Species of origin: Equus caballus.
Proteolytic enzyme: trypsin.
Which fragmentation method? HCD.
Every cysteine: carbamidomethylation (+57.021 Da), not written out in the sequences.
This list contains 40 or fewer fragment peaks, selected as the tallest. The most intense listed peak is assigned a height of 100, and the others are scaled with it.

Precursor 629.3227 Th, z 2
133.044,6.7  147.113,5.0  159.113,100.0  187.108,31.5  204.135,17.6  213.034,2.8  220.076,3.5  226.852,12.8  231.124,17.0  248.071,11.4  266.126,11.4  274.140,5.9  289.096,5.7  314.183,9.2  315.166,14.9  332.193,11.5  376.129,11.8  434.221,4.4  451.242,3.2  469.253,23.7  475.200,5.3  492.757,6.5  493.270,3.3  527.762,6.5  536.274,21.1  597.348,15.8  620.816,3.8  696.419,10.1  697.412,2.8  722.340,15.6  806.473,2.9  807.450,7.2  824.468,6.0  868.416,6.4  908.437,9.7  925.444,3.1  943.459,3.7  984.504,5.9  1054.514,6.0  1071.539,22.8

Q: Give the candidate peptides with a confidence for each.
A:
* SVSCQVKHQGK: 99%

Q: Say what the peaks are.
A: 147.113 = y1 +K; 204.135 = y2 +G; 332.193 = y3 +Q; 469.253 = y4 +H; 597.348 = y5 +K; 696.419 = y6 +V; 824.468 = y7 +Q; 984.504 = y8 +C; 492.757 = y8(2+); 1071.539 = y9 +S; 536.274 = y9(2+); 187.108 = b2 +SV; 274.140 = b3 +S; 1054.514 = b9; 527.762 = b9(2+); 314.183 = y3-H2O; 315.166 = y3-NH3; 451.242 = y4-H2O; 807.450 = y7-NH3; 908.437 = b8-H2O; 159.113 = a2; 620.816 = precursor-NH3(2+); 220.076 = internal-SC-CO; 248.071 = internal-SC; 266.126 = internal-HQ; 289.096 = internal-CQ; 376.129 = internal-SCQ; 475.200 = internal-VSCQ; 133.044 = immonium C(cam)

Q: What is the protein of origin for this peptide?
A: Immmunoglobulin lambda light chain variable region (IGL, A0A0A1E6N5), residues 215 to 225; it is shared, with other genes numbering 2.

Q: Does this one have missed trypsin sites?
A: 1; cleavage was missed after K7.